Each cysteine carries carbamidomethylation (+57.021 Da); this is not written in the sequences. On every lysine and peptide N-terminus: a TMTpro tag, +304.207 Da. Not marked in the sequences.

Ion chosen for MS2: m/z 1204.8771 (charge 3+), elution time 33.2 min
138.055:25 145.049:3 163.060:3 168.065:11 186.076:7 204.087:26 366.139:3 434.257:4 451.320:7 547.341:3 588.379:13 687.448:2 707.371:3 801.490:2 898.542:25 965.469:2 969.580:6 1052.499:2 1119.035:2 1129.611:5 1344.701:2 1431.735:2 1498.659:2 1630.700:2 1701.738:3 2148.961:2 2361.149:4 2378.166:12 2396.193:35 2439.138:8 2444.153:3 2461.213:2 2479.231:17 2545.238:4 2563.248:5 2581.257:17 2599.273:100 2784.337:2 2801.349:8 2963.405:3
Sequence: EICSGN[Glycan:HexNAc2Hex5]SSQCAPNVHK
Reliability: highly likely
Chemical formula: C132[13C]14H240N28[15N]4O68S2
Theoretical neutral mass: 3611.6098 Da
Precursor error: -0.1 ppm
Explained intensity: 74%
Bonds covered: 12 of 15
Measured neutral mass: 3611.609 Da
Residues whose order the peaks leave open: S4-N6, S8-Q9
Fragment assignments: 2599.273: Y1; 2396.193: Y0; 204.087: ox HexNAc; 138.055: ox HexNAc fragment; 898.542: y5; 588.379: y2; 168.065: ox HexNAc-2H2O; 451.320: y1; 186.076: ox HexNAc-H2O; 969.580: y6; 1129.611: y7; 434.257: b1; 366.139: ox HexHexNAc; 547.341: b2; 707.371: b3; 687.448: y3; 1344.701: y9; 1431.735: y10; 1498.659: b11; 1052.499: b7; 965.469: b6; 801.490: y4

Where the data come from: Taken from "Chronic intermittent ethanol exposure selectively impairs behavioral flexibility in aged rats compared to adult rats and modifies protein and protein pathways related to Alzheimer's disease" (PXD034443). This sample is of Rattus norvegicus origin. Sample details: material: hippocampus; time: young adult (8 weeks old at start); tmt mix: ethanol gavage and water gavage rats; fraction: 20. Digestion of the proteins employed trypsin. Mass spectrometer: Q Exactive HF.